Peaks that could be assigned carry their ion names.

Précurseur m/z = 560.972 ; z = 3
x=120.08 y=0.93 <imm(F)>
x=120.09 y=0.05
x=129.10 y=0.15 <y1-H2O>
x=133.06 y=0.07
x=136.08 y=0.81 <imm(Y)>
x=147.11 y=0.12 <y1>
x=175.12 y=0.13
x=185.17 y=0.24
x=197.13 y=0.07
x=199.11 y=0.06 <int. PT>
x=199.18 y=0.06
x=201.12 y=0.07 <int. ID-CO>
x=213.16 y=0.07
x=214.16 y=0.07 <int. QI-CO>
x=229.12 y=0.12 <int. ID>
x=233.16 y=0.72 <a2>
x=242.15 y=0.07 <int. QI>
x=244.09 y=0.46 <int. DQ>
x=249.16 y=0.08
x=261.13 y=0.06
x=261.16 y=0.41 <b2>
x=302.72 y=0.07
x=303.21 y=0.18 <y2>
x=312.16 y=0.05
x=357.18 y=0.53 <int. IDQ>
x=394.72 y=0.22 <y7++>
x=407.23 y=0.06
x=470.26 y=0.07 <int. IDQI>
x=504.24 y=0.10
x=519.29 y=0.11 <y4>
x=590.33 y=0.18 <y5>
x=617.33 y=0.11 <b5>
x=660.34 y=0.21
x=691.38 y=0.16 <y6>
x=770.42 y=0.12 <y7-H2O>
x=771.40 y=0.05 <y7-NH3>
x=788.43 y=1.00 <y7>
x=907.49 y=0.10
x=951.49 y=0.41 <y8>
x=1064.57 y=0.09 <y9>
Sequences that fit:
#1 LFIDQIYPTATDRK | near certain
Modifications: none
Intensity explained: 84%
Bond coverage: 9 of 13
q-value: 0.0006
Protein: Peptidase_M13_N domain-containing protein (nep-17, O45569)
Measured neutral mass: 1679.894 Da

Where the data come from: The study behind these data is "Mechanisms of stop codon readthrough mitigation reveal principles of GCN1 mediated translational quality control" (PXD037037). Species in the dataset: Caenorhabditis elegans and Homo sapiens. Digestion enzyme: trypsin. Peptides were fragmented with HCD and the spectra were recorded on Q Exactive HF.